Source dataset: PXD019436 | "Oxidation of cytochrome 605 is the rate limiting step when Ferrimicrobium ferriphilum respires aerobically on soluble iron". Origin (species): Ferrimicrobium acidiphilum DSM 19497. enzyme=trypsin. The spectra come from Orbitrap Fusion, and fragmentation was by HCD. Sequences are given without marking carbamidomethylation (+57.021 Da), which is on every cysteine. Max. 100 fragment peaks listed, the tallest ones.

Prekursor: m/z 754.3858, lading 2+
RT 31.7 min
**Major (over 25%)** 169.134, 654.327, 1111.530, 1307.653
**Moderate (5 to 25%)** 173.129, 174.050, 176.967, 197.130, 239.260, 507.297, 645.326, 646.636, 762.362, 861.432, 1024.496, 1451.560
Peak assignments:
* 762.362 = y6
* 861.432 = y7
* 1024.496 = y8
* 1111.530 = y9
* 1307.653 = y11
* 654.327 = y11^2
* 645.326 = y11-H2O^2
* 173.129 = a2
* 169.134 = internal PV-CO
* 197.130 = internal PV
Call: SIPVSYVEEETVR (0.90)
Precursor mass error: +0.3 ppm; Explained intensity: 84%; Bond coverage: 5 of 12; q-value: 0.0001; From protein: Transcription-repair-coupling factor (mfd, A0A0D8FXS6); Protein positions: 989-1001; Residues the ladder does not order: S1-I2, P3-V4, E8-R13